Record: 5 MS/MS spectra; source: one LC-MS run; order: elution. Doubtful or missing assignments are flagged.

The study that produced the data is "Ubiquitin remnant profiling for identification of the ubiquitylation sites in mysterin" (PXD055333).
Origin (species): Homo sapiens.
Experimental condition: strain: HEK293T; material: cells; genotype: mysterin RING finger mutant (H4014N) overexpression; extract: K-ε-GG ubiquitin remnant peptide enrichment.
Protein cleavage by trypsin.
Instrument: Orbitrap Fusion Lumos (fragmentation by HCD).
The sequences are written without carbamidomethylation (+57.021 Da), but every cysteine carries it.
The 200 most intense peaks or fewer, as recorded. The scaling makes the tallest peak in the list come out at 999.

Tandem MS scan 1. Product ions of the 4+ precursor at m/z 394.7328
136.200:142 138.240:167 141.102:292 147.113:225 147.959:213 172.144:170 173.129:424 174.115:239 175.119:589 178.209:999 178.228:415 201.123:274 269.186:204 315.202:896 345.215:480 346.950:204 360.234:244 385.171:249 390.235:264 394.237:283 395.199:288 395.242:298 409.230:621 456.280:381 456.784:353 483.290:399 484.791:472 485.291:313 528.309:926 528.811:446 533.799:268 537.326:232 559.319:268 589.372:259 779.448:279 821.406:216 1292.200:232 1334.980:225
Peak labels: nothing assigned
First choice: unassigned
Precursor neutral mass: 1574.902 Da

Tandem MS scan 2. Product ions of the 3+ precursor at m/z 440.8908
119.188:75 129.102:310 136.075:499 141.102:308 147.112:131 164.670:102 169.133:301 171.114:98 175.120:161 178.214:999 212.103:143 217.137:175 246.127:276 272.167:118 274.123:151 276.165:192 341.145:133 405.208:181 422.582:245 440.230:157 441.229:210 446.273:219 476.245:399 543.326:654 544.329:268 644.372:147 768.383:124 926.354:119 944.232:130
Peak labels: 175.120 [y1+ +R] | 276.165 [y2+ +T] | 405.208 [y3+ +E] | 476.245 [y4+ +A] | 274.123 [b2+ +CI] | 246.127 [a2+]
First choice: CISELK[GG]AETR
Confidence in the match: strong, 95%
Chemical formula: C53H93N17O20S
From protein: Nuclear mitotic apparatus protein 1 (NUMA1, Q14980)
Location: 735-744
Taxon: Homo sapiens
Precursor neutral mass: 1319.651 Da
Residues whose order the peaks leave open: C1-I2, S3-K6

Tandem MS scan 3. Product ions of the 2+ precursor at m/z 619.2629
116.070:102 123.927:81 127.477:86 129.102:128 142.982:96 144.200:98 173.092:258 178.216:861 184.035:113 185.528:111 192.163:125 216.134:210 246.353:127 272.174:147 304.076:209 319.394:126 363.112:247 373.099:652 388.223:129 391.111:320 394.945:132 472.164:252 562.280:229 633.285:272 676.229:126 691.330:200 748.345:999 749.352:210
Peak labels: nothing assigned
First choice: unassigned
Precursor neutral mass: 1236.511 Da

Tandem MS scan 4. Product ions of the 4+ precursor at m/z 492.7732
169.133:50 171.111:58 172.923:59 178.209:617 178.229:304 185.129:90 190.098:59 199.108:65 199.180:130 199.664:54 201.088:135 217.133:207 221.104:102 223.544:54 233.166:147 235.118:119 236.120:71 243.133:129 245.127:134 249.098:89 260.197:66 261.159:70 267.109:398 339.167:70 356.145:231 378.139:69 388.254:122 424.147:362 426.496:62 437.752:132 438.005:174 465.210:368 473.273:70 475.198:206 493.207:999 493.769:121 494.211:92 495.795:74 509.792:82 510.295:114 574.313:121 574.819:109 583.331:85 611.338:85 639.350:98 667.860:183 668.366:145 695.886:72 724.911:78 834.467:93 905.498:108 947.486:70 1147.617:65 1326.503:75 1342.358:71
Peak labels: nothing assigned
First choice: no reliable match
Precursor neutral mass: 1967.064 Da

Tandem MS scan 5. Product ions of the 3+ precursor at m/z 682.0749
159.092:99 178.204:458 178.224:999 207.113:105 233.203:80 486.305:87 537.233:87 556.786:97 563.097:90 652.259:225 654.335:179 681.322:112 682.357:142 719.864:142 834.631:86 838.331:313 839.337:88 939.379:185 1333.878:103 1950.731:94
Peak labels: nothing assigned
First choice: unassigned
Precursor neutral mass: 2043.203 Da